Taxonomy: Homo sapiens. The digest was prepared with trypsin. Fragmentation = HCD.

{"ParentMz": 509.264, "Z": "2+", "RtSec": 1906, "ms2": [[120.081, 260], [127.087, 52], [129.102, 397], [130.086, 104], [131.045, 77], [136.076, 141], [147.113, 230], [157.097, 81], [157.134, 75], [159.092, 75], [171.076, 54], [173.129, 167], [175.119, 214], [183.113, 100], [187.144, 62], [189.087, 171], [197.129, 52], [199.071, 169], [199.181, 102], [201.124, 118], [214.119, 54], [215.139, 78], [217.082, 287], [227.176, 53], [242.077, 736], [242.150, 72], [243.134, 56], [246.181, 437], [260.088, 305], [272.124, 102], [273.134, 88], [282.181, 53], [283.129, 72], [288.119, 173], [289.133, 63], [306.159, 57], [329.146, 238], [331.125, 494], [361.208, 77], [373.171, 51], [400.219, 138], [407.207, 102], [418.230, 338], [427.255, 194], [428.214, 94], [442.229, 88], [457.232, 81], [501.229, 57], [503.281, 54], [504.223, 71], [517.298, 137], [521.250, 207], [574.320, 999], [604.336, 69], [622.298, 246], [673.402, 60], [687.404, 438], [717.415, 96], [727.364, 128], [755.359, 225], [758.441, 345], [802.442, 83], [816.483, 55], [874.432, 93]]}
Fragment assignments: y1 = 147.113; y2 = 246.181; y3 = 361.208; y4 = 418.230; y5 = 517.298; y6 = 574.320; y7 = 687.404; y8 = 758.441; b1 = 131.045; b2 = 260.088; b3 = 331.125; b5 = 501.229; y1-H2O = 129.102; y1-NH3 = 130.086; y4-H2O = 400.219; b2-H2O = 242.077; int GV = 157.097; int GVG = 214.119; int ALG = 242.150; int VGD = 272.124; int GVGD = 329.146
Ranking:
#1 (carb)-SEALGVGDVK (near certain, 99%)
Mods: carbamylation on the N-terminus | Elemental formula: C42H72N12O17 | Calculated monoisotopic mass: 1016.5138 Da | Share of listed intensity explained: 55% | Protein match: Testin (TES, Q9UGI8) | Protein positions: 184-193 | Organism: Homo sapiens | Precursor neutral mass: 1016.513 Da